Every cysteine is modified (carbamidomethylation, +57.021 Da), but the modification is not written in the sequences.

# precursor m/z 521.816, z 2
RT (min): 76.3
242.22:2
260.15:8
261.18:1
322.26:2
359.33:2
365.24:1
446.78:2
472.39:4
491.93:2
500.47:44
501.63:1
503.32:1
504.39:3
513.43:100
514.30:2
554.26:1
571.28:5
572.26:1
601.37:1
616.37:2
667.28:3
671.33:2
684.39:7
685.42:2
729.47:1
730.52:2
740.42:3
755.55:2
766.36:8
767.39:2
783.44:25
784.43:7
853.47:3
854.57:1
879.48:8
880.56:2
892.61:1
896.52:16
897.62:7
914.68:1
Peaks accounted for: y2 260.15 | y4 472.39 | b4 571.28 | b4 M+1 572.26 | b5-17 667.28 | b5 684.39 | b5 M+1 685.42 | b6-17 766.36 | b6-17 M+1 767.39 | b6 783.44 | b6 M+1 784.43 | b7-17 879.48 | b7-17 M+1 880.56 | b7 896.52 | b7 M+1 897.62
What it could be:
  [Carbamyl]-LREELVLK [0.85]
  something else [0.15]
PTMs: carbamylation on the N-terminus
Elemental formula: C46H83N13O14
Share of listed intensity explained: 36%
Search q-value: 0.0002
Neutral mass: 1041.617 Da
Stretches of unproven order: L1-E4

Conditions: Taxon: Bacillus subtilis subsp. subtilis str. 168. The digest was prepared with trypsin. Fragmentation used: CID. Fragment tolerance: 0.5 m/z.